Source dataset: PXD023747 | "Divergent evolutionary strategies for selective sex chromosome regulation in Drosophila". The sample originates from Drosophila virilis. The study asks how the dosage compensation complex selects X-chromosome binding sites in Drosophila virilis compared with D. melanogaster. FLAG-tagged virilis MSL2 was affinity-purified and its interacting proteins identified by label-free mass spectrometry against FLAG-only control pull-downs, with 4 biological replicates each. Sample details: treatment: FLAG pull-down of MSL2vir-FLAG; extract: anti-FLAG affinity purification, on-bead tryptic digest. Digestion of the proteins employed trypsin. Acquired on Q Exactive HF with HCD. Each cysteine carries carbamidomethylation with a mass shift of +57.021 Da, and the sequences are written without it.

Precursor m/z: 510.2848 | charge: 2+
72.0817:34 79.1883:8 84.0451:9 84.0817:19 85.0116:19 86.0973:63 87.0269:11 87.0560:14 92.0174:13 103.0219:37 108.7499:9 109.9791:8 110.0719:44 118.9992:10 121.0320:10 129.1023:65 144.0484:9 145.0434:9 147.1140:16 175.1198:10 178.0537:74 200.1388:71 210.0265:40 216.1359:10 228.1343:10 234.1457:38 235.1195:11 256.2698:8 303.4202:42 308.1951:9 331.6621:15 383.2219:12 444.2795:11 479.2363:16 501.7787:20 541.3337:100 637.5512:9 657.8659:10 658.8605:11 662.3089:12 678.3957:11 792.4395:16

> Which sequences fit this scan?
NLNHPPLSK (high, 99%)

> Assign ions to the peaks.
84.0817  imm. K-NH3
86.0973  imm. L/I
87.0560  a1
110.0719  imm. H
129.1023  y1-H2O
147.1140  y1
200.1388  a2
216.1359  y2-H2O
228.1343  b2
234.1457  y2
235.1195  int HP
308.1951  int PPL
444.2795  y4
479.2363  b4
501.7787  precursor-NH3²⁺
541.3337  y5
678.3957  y6
792.4395  y7

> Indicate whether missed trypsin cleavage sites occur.
No missed sites.